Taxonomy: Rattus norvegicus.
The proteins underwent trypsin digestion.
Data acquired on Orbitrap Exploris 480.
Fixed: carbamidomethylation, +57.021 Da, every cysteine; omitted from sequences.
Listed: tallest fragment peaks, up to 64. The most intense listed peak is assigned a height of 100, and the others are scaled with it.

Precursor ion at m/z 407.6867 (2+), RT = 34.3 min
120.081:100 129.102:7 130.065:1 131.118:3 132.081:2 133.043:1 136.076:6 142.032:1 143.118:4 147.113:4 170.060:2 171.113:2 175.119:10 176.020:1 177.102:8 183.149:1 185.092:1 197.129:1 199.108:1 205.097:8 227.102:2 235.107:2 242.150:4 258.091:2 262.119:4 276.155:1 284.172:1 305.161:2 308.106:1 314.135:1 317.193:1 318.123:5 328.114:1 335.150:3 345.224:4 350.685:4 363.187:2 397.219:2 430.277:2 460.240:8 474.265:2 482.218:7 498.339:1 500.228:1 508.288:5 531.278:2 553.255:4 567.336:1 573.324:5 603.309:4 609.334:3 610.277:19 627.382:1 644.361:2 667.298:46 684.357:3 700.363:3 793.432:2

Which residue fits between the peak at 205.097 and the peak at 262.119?
The peaks are 57.022 apart, matching glycine (G) with residue mass 57.021.

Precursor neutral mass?
813.359 Da [(m/z − 1.00728) × 2].

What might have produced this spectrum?
1. FGGAFCR [0.99]

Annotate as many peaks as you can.
| m/z | ion |
|---|---|
| 120.081 | imm. F |
| 133.043 | imm. C(cam) |
| 175.119 | y1 |
| 177.102 | a2 |
| 205.097 | b2 |
| 262.119 | b3 |
| 308.106 | int. FC |
| 318.123 | y2-NH3 |
| 335.150 | y2 |
| 482.218 | y3 |
| 553.255 | y4 |
| 610.277 | y5 |
| 667.298 | y6 |
Probable co-eluting peptide: VPDDPEHLAAR [z=3] - b2 197.129, y3 317.193, y4 430.277, y5 567.336, y7 793.432